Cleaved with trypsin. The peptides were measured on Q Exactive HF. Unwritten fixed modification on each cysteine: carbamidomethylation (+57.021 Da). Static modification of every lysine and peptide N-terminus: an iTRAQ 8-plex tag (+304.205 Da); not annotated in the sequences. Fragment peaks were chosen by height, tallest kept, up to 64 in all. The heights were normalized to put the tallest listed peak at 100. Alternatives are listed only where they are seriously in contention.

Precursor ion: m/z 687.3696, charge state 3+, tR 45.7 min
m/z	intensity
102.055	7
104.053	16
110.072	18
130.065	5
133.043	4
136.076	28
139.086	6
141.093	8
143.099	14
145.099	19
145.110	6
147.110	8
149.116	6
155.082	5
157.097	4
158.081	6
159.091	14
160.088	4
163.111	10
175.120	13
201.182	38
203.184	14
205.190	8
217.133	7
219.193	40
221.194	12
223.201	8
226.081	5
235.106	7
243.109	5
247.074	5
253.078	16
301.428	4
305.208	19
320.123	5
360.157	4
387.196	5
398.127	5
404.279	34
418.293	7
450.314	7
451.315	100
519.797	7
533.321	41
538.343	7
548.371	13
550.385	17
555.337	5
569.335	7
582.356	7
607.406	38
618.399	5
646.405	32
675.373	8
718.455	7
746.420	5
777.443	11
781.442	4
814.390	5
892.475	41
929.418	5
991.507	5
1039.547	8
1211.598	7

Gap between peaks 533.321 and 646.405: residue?
The residue matching the gap of 113.084 is leucine or isoleucine (L/I), residue mass 113.084.

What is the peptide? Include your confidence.
VEIMDFGDNQGVK [confident]

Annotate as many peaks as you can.
451.32 [y1], 550.39 [y2], 607.41 [y3], 404.28 [b1], 533.32 [b2], 646.41 [b3], 777.44 [b4], 892.48 [b5], 1039.55 [b6], 1211.60 [b8], 157.10 [GV internal], 243.11 [NQ internal], 247.07 [MD internal], 320.12 [DFG internal], 360.16 [IMD internal], 102.06 [imm. E], 104.05 [imm. M]

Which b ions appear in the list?
b1, b2, b3, b4, b5, b6 and b8.

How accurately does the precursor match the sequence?
With a calculated m/z of 687.3696, the error comes to 0.0 ppm.